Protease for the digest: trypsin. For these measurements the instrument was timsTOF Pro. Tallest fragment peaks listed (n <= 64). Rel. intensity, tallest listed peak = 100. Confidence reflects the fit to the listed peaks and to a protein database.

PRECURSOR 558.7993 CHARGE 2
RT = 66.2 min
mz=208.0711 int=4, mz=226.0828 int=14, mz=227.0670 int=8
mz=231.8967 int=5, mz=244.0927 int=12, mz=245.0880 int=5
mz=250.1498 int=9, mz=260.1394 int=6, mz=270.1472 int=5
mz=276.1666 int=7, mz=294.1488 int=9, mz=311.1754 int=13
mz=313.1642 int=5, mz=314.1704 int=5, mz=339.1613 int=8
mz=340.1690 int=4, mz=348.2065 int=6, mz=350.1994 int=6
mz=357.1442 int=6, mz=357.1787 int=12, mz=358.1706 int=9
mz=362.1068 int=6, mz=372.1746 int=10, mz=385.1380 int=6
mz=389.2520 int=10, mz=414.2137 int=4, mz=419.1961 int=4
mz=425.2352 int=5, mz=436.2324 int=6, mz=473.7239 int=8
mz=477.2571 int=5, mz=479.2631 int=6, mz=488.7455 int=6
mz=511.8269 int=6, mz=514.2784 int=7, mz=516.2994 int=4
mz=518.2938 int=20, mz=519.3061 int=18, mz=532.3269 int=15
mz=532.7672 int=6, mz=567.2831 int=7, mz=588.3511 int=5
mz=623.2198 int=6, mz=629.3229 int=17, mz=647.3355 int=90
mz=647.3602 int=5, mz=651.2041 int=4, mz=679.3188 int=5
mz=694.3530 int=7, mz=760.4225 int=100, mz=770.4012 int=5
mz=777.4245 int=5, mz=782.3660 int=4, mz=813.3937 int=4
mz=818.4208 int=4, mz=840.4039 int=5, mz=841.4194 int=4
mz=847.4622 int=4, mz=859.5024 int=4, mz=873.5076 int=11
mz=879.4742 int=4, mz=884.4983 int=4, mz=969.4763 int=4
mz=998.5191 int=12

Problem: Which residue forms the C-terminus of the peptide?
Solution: R, arginine.

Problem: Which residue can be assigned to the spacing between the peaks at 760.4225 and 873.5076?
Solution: Here the gap is 113.0851, a match for leucine or isoleucine (L/I) with its residue mass of 113.0841.

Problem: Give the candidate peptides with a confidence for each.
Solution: ENILEELTR
Probability: 99%

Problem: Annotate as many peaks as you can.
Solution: 760.4225 [y6] | 647.3355 [y5] | 518.2938 [y4] | 629.3229 [y5-H2O] | 226.0828 [b2-H2O] | 244.0927 [b2] | 357.1787 [b3] | 873.5076 [y7] | 389.2520 [y3] | 372.1746 [int LEE] | 339.1613 [b3-H2O] | 227.0670 [b2-NH3] | 276.1666 [y2] | 841.4194 [b7]